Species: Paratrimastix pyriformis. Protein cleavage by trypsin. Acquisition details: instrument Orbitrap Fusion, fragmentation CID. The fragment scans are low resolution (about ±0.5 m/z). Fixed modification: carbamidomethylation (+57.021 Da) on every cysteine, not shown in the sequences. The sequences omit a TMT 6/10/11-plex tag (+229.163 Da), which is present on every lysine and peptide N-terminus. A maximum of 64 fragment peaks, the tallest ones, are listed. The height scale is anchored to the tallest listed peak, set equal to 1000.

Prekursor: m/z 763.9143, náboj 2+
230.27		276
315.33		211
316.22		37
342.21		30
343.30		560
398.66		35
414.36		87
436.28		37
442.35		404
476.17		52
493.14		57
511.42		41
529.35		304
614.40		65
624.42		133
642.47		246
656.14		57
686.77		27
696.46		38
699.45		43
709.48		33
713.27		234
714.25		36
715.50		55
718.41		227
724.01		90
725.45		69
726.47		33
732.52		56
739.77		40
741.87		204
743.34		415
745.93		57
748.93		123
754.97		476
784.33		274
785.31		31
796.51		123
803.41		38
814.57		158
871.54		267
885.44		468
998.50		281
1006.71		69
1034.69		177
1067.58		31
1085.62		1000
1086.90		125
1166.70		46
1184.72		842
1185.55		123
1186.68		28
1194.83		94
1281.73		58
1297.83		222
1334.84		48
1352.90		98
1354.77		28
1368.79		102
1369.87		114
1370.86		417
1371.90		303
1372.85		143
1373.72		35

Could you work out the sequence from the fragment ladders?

A neutral mass of 1525.814 Da follows from the precursor at m/z 763.9143 with charge 2+.

From the C-terminus, the y series, with water plus one proton (19.018) as its origin:
y 493.14: +474.12 = a gap of unknown composition
y 713.27: +220.13 = a mass that would fit G + Y
y 784.33: +71.06 = A
y 885.44: +101.11 = T
y 998.50: +113.06 = L/I
y 1085.62: +87.12 = S
y 1184.72: +99.10 = V
Interval from the last y ion to the full peptide (MH+): 342.10 = L/I with the terminal +229.16

b ions, from the N-terminus, starting at a proton (1.007):
b1 343.30: +342.29 = L/I with the terminal +229.16
b2 442.35: +99.05 = V
b3 529.35: +87.00 = S
b4 642.47: +113.12 = L/I
b5 743.34: +100.87 = T
b6 814.57: +71.23 = A
b7 871.54: +56.97 = G
b8 1034.69: +163.15 = Y
b10 1281.73: +247.04 = a mass that would fit C(+57.02) + S
From the final b ion to the whole peptide (MH+ minus water): 227.08 = a mass that would fit A + R, or L/I + N, or Q + V

The steps fix LVSLTAGY[gap 247.04][gap 227.08], where a mass stands for residues that they leave open. L stands for leucine or isoleucine, which have the same mass.

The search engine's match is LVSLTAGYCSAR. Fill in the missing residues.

- C(cam)S: calculated 247.063, observed 247.04
- AR: calculated 227.138, observed 227.08
Total: 1525.813 Da calculated, 1525.814 Da from the precursor.

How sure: firm
Assigned peaks: {"a1": 315.33, "b1": 343.30, "a2": 414.36, "b2": 442.35, "y4-NH3": 476.17, "y4": 493.14, "b3-H2O": 511.42, "b3": 529.35, "a4": 614.40, "b4-H2O": 624.42, "b4": 642.47, "y6": 713.27, "y6+i": 714.25, "a5": 715.50, "b5-H2O": 725.45, "b5": 743.34, "parent-H2O(2+)": 754.97, "y7": 784.33, "y7+i": 785.31, "b6-H2O": 796.51, "b6": 814.57, "b7": 871.54, "y8": 885.44, "y9": 998.50, "a8": 1006.71, "b8": 1034.69, "y10-H2O": 1067.58, "y10": 1085.62, "y11": 1184.72, "y11+i": 1185.55, "b10": 1281.73, "b11-H2O": 1334.84}